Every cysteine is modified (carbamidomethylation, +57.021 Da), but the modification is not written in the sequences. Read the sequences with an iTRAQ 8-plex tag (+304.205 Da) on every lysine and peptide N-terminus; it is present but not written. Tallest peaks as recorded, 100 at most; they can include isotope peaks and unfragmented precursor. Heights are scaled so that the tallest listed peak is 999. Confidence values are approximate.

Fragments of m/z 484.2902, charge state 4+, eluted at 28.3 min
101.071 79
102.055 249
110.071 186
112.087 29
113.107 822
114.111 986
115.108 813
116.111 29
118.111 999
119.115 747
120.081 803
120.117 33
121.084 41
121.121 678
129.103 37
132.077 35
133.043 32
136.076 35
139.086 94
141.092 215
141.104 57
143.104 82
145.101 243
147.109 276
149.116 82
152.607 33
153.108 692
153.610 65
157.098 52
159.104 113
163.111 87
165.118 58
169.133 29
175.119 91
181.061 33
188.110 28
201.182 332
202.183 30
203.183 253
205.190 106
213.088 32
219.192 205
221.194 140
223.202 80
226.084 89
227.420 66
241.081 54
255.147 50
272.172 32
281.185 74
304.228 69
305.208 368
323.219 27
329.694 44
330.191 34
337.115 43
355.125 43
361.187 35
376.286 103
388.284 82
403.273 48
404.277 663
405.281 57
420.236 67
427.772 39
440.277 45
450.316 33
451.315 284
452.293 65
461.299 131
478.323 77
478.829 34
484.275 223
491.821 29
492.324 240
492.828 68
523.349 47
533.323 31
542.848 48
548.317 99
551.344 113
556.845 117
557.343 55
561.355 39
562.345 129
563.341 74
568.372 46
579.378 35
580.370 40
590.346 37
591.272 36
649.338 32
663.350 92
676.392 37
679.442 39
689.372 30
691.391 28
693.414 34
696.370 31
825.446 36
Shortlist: {"VFKEENQK": 0.99}
Mods: only the fixed ones
Calculated monoisotopic mass: 1933.1401 Da
Precursor error: -4.3 ppm
Bond coverage: 7 of 7
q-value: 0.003
Observed mass: 1933.132 Da
Order not fixed by the main ion series: none
Peak identities: 118.111 is reporter | 114.111 is reporter | 113.107 is reporter | 115.108 is reporter | 119.115 is reporter | 121.121 is reporter | 404.277 is b1 | 305.208 is intact tag | 451.315 is y1 | 102.055 is imm(E) | 492.324 is b3 2+ | 562.345 is y2-NH3 | 556.845 is b4 2+ | 551.344 is b2 | 376.286 is a1 | 101.071 is imm(Q) | 492.828 is b3 2+ M+1 | 405.281 is b1 M+1 | 557.343 is b4 2+ M+1 | 523.349 is a2 | 676.392 is y3-NH3 | 579.378 is y2 | 693.414 is y3 | 120.117 is reporter | 116.111 is reporter | 691.391 is internal-KEE

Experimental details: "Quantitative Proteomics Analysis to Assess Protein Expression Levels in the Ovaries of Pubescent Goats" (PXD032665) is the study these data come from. Taxon: Capra hircus. Cleavage enzyme: trypsin. Instrument for these spectra: Q Exactive HF.